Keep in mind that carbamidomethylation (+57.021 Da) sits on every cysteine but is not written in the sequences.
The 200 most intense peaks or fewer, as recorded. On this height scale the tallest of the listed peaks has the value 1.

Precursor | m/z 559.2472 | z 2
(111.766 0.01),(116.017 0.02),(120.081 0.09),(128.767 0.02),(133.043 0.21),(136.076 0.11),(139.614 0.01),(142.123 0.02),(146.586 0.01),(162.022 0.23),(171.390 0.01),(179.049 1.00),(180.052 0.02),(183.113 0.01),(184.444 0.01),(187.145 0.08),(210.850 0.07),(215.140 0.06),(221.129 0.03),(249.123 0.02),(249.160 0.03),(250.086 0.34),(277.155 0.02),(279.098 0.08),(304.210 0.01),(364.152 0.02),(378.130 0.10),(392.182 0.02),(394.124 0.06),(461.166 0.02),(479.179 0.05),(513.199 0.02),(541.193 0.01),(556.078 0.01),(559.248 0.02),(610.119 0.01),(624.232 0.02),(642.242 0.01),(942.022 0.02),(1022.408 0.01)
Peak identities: y1 +C 179.049; y2 +A 250.086; b2 +IT 215.140; a2 187.145; precursor++ 559.248; int TF-CO 221.129; int TF 249.123; int YI-CO 249.160; int YI 277.155; int DY 279.098; int TFD 364.152; int FDD 378.130; int DYI 392.182; int DDY 394.124; int TFDD 479.179; int FDDY 541.193; immonium F 120.081; immonium C(cam) 133.043; immonium Y 136.076; y1 M+1 180.052
Proposed peptide: ITFDDYIAC, probability 30%
Measured neutral mass: 1116.480 Da

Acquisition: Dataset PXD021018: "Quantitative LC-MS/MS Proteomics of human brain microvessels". Taxonomy: Homo sapiens. Sample details: material: brain microvessels; extract: tryptic peptides (FASP). The sample was digested using trypsin. The mass spectrometer used was Q Exactive HF, with HCD as the fragmentation method.